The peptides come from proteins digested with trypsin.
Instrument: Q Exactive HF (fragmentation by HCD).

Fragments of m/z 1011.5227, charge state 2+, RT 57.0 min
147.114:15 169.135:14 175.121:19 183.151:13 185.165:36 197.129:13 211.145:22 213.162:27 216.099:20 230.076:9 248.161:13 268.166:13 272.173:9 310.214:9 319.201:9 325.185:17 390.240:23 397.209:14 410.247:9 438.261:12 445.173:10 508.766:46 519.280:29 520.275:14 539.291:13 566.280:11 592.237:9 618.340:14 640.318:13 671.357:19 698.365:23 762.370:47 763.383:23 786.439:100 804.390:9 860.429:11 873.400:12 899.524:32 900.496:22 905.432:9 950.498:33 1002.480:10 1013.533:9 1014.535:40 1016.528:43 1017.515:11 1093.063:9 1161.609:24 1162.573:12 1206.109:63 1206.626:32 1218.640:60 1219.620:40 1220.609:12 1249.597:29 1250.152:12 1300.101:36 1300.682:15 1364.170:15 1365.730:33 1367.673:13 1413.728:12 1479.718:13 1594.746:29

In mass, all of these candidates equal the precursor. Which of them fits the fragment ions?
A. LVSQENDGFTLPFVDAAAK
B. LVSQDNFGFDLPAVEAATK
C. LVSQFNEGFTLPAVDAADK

It is B, LVSQDNFGFDLPAVEAATK. For the b and y ions, the match counts are 4 for A, 16 for B and 4 for C.

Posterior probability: 0.99
What each peak is:
786.439 y8
1218.640 y12
1014.535 y10
185.165 a2
1365.730 y13
899.524 y9
1594.746 y15
519.280 y5
213.162 b2
1161.609 y11
390.240 y4
147.114 y1
397.209 int DLPA
618.340 y6
268.166 int PAV
248.161 y2
804.390 b7
319.201 y3
905.432 y17++
410.247 b4-H2O